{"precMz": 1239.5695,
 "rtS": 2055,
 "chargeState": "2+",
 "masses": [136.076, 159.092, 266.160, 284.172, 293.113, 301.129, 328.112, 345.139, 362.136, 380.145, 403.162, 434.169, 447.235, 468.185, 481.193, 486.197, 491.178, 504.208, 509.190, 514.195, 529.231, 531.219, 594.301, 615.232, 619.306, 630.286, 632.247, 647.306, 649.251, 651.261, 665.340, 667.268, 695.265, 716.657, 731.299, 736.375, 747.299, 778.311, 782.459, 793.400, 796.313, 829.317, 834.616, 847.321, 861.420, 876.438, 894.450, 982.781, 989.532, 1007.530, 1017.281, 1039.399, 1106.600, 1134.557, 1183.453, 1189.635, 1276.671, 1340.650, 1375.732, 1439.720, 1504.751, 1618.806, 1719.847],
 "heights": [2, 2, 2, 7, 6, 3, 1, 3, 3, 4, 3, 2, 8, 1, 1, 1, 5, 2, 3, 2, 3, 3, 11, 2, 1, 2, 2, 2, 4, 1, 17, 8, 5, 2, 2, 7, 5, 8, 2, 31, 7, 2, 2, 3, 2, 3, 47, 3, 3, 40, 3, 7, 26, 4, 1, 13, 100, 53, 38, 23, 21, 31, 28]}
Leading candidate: YESEWTNEVSM[Oxidation]VLTGAAFYHK
Confidence in the match: 99%
Competing matches: -
Modifications: oxidation on M11; Elemental formula: C112H160N26O36S; Calculated monoisotopic mass: 2477.1209 Da; Precursor mass error: +1.4 ppm; Bonds covered: 15 of 20; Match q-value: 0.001; Protein match: Exostosin-2 (EXT2, Q93063); Organism: Homo sapiens
What each peak is: 136.076 = imm. Y; 159.092 = imm. W; 266.160 = y2-H2O; 284.172 = y2; 293.113 = b2; 301.129 = internal YH; 345.139 = internal TNE; 362.136 = b3-H2O; 380.145 = b3; 403.162 = internal SEW; 447.235 = y3; 481.193 = a4; 491.178 = b4-H2O; 504.208 = internal SEWT; 509.190 = b4; 531.219 = internal EWTN; 594.301 = y4; 665.340 = y5; 667.268 = a5; 695.265 = b5; 736.375 = y6; 778.311 = b6-H2O; 793.400 = y7; 796.313 = b6; 876.438 = y8-H2O; 894.450 = y8; 1007.530 = y9; 1039.399 = b8; 1106.600 = y10; 1189.635 = y11-CH4SO; 1276.671 = y12-CH4SO; 1375.732 = y13-CH4SO; 1439.720 = y13

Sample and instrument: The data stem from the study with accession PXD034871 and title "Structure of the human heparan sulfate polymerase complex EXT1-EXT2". Taxon: Homo sapiens. Experimental condition: strain: FreeStyle 293-F; material: purified recombinant protein complex (EXT1-EXT2); genotype: co-expression of N-terminally truncated EXT1 and EXT2 (His-tagged, secreted); extract: in-gel trypsin digest. The protease here was trypsin. Spectra were acquired on Q Exactive.